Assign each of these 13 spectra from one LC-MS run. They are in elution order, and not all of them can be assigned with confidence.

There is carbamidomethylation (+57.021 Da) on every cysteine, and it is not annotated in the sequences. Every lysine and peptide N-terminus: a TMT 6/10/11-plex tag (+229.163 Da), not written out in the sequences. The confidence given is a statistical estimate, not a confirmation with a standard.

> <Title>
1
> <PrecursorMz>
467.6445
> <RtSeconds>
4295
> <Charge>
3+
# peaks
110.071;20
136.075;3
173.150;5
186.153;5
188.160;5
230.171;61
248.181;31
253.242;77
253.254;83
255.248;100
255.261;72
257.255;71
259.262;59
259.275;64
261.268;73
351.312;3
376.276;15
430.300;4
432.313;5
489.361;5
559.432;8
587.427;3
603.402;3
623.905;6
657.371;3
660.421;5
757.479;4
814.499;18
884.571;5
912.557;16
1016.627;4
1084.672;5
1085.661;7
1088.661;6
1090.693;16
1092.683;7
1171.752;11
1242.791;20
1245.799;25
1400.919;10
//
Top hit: KGPGNLK [90%]
Precursor neutral mass: 1399.912 Da
Fragment ions: {"y1": 376.28, "y2": 489.36, "y3": 603.40, "y4": 660.42, "y5": 757.48, "y6": 814.50, "b1": 587.43, "b5": 912.56, "a1": 559.43, "a5": 884.57, "p": 1400.92, "whole tag": 230.17}

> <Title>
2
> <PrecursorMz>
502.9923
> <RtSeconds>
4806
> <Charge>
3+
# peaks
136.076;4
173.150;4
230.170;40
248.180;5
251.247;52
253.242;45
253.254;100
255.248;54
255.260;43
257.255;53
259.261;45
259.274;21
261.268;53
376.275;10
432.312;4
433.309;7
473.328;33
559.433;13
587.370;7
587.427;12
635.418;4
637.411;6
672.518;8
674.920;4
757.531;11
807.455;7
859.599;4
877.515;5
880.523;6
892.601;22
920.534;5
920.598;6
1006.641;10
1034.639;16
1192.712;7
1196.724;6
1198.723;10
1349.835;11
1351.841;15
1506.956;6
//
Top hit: KIGYNPK [90%]
Precursor neutral mass: 1505.955 Da
Fragment ions: {"y1": 376.28, "y2": 473.33, "y3": 587.37, "y5": 807.46, "y6": 920.53, "b1": 587.43, "b3": 757.53, "b4": 920.60, "b5": 1034.64, "a1": 559.43, "a2": 672.52, "a4": 892.60, "a5": 1006.64, "p": 1506.96, "imm. Y": 136.08, "whole tag": 230.17}

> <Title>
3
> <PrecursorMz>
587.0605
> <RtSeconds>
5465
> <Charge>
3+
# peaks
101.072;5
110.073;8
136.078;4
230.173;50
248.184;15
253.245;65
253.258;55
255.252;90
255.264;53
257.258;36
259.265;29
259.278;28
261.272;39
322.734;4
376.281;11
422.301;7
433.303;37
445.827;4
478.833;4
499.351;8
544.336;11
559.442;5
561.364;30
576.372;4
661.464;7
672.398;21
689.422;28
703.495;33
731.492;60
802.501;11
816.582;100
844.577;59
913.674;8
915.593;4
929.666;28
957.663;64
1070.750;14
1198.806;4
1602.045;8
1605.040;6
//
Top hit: KGSILIQQGK [90%]
Precursor neutral mass: 1758.160 Da
Fragment ions: {"y1": 376.28, "y2": 433.30, "y3": 561.36, "y4": 689.42, "y6": 915.59, "b2^2+": 322.73, "b3": 731.49, "b4": 844.58, "b5": 957.66, "b6": 1070.75, "b7": 1198.81, "y3-17": 544.34, "y4-17": 672.40, "a1": 559.44, "a3": 703.50, "a4": 816.58, "a5": 929.67, "imm. Q": 101.07, "whole tag": 230.17}

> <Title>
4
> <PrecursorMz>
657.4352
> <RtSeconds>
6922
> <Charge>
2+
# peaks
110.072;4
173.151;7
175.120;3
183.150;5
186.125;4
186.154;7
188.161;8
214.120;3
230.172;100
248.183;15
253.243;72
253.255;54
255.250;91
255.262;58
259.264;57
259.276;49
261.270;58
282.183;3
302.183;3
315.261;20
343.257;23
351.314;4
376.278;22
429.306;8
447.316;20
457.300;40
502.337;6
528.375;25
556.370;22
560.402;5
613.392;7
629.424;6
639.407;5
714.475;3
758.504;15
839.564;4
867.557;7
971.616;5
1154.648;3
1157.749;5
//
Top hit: LNVTPLAK [99%]
Precursor neutral mass: 1312.856 Da
Fragment ions: {"y1": 376.28, "y2": 447.32, "y3": 560.40, "y5": 758.50, "y7": 971.62, "b1": 343.26, "b2": 457.30, "b3": 556.37, "b6": 867.56, "y6-18": 839.56, "b4-18": 639.41, "a1": 315.26, "a2": 429.31, "a3": 528.38, "int. PLA": 282.18, "whole tag": 230.17}

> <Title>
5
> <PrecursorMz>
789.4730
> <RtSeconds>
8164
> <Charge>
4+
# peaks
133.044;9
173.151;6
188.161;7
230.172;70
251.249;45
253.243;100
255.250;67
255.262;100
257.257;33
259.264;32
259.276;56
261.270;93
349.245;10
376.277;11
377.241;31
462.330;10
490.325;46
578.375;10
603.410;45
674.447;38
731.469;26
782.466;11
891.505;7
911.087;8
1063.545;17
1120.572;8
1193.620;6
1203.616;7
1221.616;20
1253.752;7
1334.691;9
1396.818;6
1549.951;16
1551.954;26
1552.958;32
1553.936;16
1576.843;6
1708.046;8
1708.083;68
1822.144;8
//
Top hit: FLLAGCGDGTIIPKNKGFTTK [99%]
Precursor neutral mass: 3153.863 Da
Fragment ions: {"y1": 376.28, "y3": 578.38, "y5": 782.47, "y9": 1708.08, "y10^2+": 911.09, "b1": 377.24, "b2": 490.33, "b3": 603.41, "b4": 674.45, "b5": 731.47, "b6": 891.51, "b8": 1063.55, "b9": 1120.57, "b10": 1221.62, "b10-18": 1203.62, "a1": 349.25, "a2": 462.33, "a10": 1193.62, "imm. C(cam)": 133.04, "whole tag": 230.17}

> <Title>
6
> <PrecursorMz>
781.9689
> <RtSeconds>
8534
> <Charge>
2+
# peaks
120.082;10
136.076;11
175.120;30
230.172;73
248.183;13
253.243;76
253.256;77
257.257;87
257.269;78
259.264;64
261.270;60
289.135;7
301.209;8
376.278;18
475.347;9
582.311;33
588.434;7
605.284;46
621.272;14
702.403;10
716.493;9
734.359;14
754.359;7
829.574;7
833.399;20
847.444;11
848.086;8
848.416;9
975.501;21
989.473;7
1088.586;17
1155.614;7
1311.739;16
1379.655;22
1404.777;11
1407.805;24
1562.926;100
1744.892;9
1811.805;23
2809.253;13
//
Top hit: ACCILQLVK [90%]
Precursor neutral mass: 1561.923 Da
Fragment ions: {"y1": 376.28, "y2": 475.35, "y3": 588.43, "y4": 716.49, "y5": 829.57, "b1": 301.21, "b3": 621.27, "b4": 734.36, "b5": 847.44, "b6": 975.50, "b7": 1088.59, "p": 1562.93, "whole tag": 230.17}
Likely interfering peptide: MEDIDRQFDTESDSLKGDLYMR/4 at m/z 781.39, with y1 175.12, y4 582.31, b3 605.28, y6 754.36, b5 833.40, y9 1311.74, b9 1379.66, b13 1811.81

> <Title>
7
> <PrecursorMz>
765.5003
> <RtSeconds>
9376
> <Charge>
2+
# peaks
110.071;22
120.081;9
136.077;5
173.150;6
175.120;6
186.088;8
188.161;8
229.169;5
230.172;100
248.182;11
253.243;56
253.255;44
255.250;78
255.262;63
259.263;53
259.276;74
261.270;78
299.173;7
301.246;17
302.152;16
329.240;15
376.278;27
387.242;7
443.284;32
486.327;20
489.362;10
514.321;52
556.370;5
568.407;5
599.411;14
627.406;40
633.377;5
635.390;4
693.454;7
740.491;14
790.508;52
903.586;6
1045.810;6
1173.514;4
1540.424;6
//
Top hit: VNAILPGFIK [99%]
Precursor neutral mass: 1528.986 Da
Fragment ions: {"y1": 376.28, "y2": 489.36, "y4": 693.45, "y5": 790.51, "y6": 903.59, "b1": 329.24, "b2": 443.28, "b3": 514.32, "b4": 627.41, "b5": 740.49, "y5-17^2+": 387.24, "a1": 301.25, "a3": 486.33, "a4": 599.41, "int. NAI": 299.17, "int. PGF": 302.15, "imm. F": 120.08, "whole tag": 230.17}

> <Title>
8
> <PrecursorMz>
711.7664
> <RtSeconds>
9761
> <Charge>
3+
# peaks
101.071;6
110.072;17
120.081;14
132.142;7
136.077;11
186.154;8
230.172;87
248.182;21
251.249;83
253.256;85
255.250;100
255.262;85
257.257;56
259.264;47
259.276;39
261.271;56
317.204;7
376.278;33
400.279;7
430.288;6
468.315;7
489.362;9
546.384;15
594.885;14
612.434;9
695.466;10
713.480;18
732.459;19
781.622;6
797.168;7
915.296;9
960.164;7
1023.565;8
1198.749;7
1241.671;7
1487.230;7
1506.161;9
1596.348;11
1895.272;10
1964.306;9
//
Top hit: AVLVTVGQLAGYDQIK [90%]
Precursor neutral mass: 2132.277 Da
Fragment ions: {"y1": 376.28, "y2": 489.36, "y4": 732.46, "y7": 1023.57, "b2": 400.28, "b4": 612.43, "b5": 713.48, "b5-18": 695.47, "imm. Q": 101.07, "imm. Y": 136.08, "whole tag": 230.17}

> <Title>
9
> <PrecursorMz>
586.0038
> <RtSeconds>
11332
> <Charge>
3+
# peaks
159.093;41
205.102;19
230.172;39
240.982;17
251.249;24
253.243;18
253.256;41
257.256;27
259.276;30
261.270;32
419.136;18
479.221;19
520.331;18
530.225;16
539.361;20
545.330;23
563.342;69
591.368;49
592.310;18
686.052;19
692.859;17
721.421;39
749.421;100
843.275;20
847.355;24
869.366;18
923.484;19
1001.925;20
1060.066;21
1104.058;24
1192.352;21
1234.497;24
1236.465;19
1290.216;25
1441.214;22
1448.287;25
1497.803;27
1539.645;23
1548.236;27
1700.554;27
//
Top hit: VFSWLATMAGSK [90%]
Precursor neutral mass: 1754.990 Da
Fragment ions: {"y3": 520.33, "y4": 591.37, "b3": 563.34, "b4": 749.42, "b3-18": 545.33, "a4": 721.42, "imm. W": 159.09, "whole tag": 230.17}

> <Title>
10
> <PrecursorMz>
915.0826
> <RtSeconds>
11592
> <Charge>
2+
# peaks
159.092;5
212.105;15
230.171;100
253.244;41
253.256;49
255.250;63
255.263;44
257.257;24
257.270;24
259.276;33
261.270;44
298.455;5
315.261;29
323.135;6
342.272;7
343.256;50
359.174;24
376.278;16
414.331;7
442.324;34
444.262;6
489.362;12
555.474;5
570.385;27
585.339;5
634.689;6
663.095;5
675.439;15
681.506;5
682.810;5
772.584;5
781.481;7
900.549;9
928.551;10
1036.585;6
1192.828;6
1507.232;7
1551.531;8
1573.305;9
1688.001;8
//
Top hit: IVQPNFILWLK [99%]
Precursor neutral mass: 1828.151 Da
Fragment ions: {"y1": 376.28, "y2": 489.36, "y3": 675.44, "b1": 343.26, "b2": 442.32, "b3": 570.39, "b5": 781.48, "b6": 928.55, "a1": 315.26, "a2": 414.33, "a6": 900.55, "int. PNF": 359.17, "int. PNFIL": 585.34, "imm. W": 159.09, "whole tag": 230.17}

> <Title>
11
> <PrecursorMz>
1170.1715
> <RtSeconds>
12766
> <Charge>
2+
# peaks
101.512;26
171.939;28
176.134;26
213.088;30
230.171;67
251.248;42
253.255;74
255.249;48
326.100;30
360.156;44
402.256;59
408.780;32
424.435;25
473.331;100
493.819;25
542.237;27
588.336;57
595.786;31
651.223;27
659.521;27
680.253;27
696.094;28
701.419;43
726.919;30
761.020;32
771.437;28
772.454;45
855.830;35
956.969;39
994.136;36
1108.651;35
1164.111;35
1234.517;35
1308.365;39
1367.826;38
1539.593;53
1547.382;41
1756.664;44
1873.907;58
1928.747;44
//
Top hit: TAWIANFVPDFVYIPK [90%]
Precursor neutral mass: 2338.328 Da
Fragment ions: {"y2": 473.33, "b2": 402.26, "b3": 588.34, "b4": 701.42, "b5": 772.45, "whole tag": 230.17}

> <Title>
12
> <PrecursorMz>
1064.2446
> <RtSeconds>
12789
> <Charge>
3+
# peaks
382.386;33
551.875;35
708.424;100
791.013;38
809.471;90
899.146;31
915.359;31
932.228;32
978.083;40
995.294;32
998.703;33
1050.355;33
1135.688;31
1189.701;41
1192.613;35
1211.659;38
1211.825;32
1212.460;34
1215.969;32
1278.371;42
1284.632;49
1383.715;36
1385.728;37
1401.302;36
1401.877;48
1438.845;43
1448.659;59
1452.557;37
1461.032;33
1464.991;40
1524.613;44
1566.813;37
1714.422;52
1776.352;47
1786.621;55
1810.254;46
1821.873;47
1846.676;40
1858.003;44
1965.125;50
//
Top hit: LHIDTPSFAQINQLVSTVMSTSTTTLR [60%]
Precursor neutral mass: 3189.712 Da
Fragment ions: {"y13": 1383.72, "b4": 708.42, "b5": 809.47, "b9": 1211.66}

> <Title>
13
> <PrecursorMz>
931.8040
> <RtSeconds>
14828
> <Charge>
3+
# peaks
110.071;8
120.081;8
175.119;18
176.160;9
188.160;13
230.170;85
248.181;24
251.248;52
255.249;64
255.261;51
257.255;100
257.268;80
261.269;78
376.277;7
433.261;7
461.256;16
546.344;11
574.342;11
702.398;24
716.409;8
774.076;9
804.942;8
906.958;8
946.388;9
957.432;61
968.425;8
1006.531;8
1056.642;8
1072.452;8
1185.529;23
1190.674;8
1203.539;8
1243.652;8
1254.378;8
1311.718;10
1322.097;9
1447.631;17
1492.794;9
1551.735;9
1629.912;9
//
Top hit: GSSLQSEAKFDIDSSMAFQMR [90%]
Precursor neutral mass: 2792.390 Da
Fragment ions: {"y1": 175.12, "y8": 957.43, "y9": 1072.45, "y10": 1185.53, "y12": 1447.63, "b3": 461.26, "b4": 574.34, "b5": 702.40, "b11^2+": 804.94, "a3": 433.26, "a4": 546.34, "imm. F": 120.08, "whole tag": 230.17}

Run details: The sample was prepared from Mytilus galloprovincialis. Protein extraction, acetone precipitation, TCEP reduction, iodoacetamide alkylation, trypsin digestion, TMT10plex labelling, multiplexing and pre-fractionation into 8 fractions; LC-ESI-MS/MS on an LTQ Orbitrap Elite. Sample details: material: oocytes; multiplexed conditions: seawater control, DMSO 1.5 M, ethylene glycol 1.5 M, each cryoprotectant with flash freezing or monitored slow freezing; fraction: 8. Enzymatic digestion was performed using trypsin. Instrument of acquisition: LTQ Orbitrap Elite.